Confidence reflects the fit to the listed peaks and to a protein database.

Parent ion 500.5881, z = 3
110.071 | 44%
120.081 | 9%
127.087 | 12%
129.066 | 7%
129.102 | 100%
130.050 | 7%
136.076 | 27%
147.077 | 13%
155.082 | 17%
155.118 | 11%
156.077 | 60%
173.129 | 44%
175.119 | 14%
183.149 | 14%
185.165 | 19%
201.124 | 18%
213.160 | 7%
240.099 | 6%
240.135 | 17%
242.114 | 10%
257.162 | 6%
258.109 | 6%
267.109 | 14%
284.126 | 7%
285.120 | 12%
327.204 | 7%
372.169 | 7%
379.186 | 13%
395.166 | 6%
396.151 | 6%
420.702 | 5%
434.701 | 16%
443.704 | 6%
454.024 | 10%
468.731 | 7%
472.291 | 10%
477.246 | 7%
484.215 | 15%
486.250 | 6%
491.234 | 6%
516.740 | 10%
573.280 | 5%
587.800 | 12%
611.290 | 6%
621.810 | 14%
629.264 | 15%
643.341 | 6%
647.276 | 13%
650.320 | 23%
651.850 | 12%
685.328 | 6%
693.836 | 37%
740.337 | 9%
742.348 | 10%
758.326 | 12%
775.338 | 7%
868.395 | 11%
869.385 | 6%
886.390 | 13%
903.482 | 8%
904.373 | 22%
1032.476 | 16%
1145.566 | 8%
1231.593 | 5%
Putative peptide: LSGPLKEQYAQEH (99%)
Elemental formula: C66H102N18O22
Monoisotopic mass: 1498.7416 Da
Error: +0.6 ppm
Intensity explained: 54%
Bond coverage: 11 of 12
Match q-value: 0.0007
Protein match: Phosphomevalonate kinase (PMVK, Q15126)
Position in protein: 43-55
Protein's organism: Homo sapiens
Peak identities: 156.08: y1; 285.12: y2; 484.22: y4; 647.28: y5; 775.34: y6; 904.37: y7; 1032.48: y8; 516.74: y8++; 1145.57: y9; 573.28: y9++; 621.81: y10++; 650.32: y11++; 693.84: y12++; 201.12: b2; 267.11: y2-H2O; 395.17: y3-H2O; 396.15: y3-NH3; 629.26: y5-H2O; 685.33: y12-NH3++; 240.14: b3-H2O; 173.13: a2; 127.09: internal GP-CO; 155.08: internal GP; 240.10: internal EQ-H2O; 242.11: internal SGP; 258.11: internal EQ; 110.07: Imm-H; 136.08: Imm-Y

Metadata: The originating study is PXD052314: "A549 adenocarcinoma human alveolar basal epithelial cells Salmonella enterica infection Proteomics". The study covers Escherichia coli and Homo sapiens. The sample: strain: A549; material: cells. These are peptides measured without any protease digest. Instrument used: Orbitrap Exploris 480. Fragmentation used: HCD.